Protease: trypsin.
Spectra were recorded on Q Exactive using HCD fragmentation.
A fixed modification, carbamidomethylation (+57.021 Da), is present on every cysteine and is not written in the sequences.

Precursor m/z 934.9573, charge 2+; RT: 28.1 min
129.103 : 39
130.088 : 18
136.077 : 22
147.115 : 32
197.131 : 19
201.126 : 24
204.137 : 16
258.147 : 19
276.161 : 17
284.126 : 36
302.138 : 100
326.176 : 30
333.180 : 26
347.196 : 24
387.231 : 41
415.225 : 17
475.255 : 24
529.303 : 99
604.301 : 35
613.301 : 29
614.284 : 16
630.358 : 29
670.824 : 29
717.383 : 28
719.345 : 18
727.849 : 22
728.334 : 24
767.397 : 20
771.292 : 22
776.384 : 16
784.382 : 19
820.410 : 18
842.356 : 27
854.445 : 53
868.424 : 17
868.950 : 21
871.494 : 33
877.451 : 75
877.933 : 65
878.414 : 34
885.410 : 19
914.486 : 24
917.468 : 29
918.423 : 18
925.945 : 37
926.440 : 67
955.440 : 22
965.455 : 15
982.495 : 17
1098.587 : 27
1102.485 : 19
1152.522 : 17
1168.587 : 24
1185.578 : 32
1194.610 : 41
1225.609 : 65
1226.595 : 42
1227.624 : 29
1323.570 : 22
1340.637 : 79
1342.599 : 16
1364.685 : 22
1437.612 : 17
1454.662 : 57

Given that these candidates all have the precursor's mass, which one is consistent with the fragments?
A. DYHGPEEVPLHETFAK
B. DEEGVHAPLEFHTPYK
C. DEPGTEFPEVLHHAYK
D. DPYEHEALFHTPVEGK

D, i.e. DPYEHEALFHTPVEGK. Matched b and y ions: 1 for A, 1 for B, 1 for C and 11 for D.

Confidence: 99%
Peak annotations: 529.303 -> y5, 926.440 -> precursor-NH3++, 129.103 -> y1-H2O, 925.945 -> precursor-H2O++, 147.115 -> y1, 1227.624 -> y11, 1098.587 -> y10, 333.180 -> y3, 914.486 -> y8, 1364.685 -> y12, 136.077 -> immonium Y, 771.292 -> b6, 767.397 -> y7, 1102.485 -> b9, 130.088 -> y1-NH3, 868.424 -> y15-H2O++, 415.225 -> y4-NH3, 204.137 -> y2